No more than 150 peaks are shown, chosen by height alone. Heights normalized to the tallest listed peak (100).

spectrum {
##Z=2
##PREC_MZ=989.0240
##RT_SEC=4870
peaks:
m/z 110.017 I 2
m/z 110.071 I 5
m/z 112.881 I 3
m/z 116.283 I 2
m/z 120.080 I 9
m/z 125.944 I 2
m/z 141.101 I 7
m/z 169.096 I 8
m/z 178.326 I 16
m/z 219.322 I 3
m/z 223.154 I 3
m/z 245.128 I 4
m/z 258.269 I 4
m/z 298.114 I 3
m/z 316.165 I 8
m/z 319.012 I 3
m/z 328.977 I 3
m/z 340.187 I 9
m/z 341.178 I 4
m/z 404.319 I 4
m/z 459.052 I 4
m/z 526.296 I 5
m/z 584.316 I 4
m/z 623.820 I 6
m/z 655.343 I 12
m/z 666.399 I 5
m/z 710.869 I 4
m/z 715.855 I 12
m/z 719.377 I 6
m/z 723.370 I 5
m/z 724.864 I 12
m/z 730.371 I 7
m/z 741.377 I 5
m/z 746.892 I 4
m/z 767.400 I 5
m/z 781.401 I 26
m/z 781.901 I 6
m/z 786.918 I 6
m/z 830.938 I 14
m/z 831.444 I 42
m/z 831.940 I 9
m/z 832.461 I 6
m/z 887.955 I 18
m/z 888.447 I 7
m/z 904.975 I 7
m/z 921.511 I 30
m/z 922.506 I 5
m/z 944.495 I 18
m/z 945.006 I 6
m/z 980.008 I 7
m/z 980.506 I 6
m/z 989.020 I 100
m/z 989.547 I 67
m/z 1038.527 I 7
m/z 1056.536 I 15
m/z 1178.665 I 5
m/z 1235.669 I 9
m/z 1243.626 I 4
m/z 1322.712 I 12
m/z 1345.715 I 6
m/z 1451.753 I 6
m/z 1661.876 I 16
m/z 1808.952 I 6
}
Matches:
#1 APFPLESGGTVPASHLVNLA (0.99)
Elemental formula: C90H141N23O27
Precursor error: -1.7 ppm
Intensity explained: 70%
Cleavages seen: 13 of 19
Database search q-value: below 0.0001
Precursor neutral mass: 1976.033 Da
Ions assigned: 989.02 precursor++ | 831.44 y17++ | 921.51 y9 | 781.40 b16++ | 944.50 b19++ | 887.96 b18++ | 1661.88 y17 | 1056.54 b11 | 830.94 b17++ | 1322.71 y14 | 724.86 b15++ | 655.34 b6 | 715.86 b15-H2O++ | 831.94 y17++ isotope | 340.19 internal-PLE | 1235.67 y13 | 120.08 F immonium | 169.10 b2 | 316.17 b3 | 141.10 a2 | 904.98 y18++ | 1038.53 b11-H2O | 980.01 precursor-H2O++ | 1451.75 y15 | 1808.95 y18 | 980.51 precursor-H2O++ isotope | 945.01 b19++ isotope | 781.90 b16++ isotope | 526.30 b5 | 1178.67 y12 | 922.51 y9 isotope | 110.07 H immonium | 666.40 y6 | 245.13 internal-PF

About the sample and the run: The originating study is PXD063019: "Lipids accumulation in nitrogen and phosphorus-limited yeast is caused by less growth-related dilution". Organisms in this study: Yarrowia lipolytica and Rhodotorula toruloides. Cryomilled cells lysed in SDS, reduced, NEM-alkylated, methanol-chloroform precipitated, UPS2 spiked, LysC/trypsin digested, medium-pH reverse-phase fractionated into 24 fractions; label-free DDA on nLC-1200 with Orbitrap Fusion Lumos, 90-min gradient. The sample: strain: IFO0880; material: cells; method: label-free data-dependent acquisition, Orbitrap Fusion Lumos. Peptides were produced with trypsin as the protease. Acquired with HCD fragmentation.